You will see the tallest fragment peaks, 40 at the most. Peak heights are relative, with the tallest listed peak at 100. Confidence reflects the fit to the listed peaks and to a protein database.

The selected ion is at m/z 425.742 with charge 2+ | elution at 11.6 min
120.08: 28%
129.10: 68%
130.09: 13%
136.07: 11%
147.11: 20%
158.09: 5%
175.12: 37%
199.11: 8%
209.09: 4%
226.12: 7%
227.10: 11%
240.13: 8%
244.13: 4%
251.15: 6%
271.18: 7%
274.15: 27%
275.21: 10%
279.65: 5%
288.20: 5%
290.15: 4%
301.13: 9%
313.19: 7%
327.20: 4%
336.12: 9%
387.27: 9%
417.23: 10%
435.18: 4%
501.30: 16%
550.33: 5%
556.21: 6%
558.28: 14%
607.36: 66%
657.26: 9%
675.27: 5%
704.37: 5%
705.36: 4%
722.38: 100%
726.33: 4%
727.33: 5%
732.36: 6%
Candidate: KDGYVLR (confidence 0.99)
Modifications: none
Chemical formula: C38H63N11O11
Monoisotopic mass: 849.4709 Da
Bond coverage: 6 of 6
Protein: Fetuin-B (FETUB, Q9UGM5)
Species: Homo sapiens
Observed mass: 849.469 Da
Fragment ions:
| m/z | ion |
|---|---|
| 136.07 | Y immonium |
| 158.09 | y1-NH3 |
| 175.12 | y1 |
| 226.12 | b2-H2O |
| 227.10 | b2-NH3 |
| 244.13 | b2 |
| 271.18 | y2-NH3 |
| 288.20 | y2 |
| 336.12 | int. DGY |
| 387.27 | y3 |
| 417.23 | precursor-NH3++ |
| 435.18 | int. DGYV |
| 550.33 | y4 |
| 607.36 | y5 |
| 704.37 | y6-H2O |
| 705.36 | y6-NH3 |
| 722.38 | y6 |

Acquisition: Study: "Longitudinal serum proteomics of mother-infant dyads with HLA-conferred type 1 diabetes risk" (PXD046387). The biological source of the sample is Homo sapiens. Conditions of this sample: material: serum; clinical group: HLA-conferred type 1 diabetes risk; time: time of delivery. The enzyme used for digestion was trypsin. The peptide ions were fragmented by HCD; the mass spectrometer was Q Exactive HF.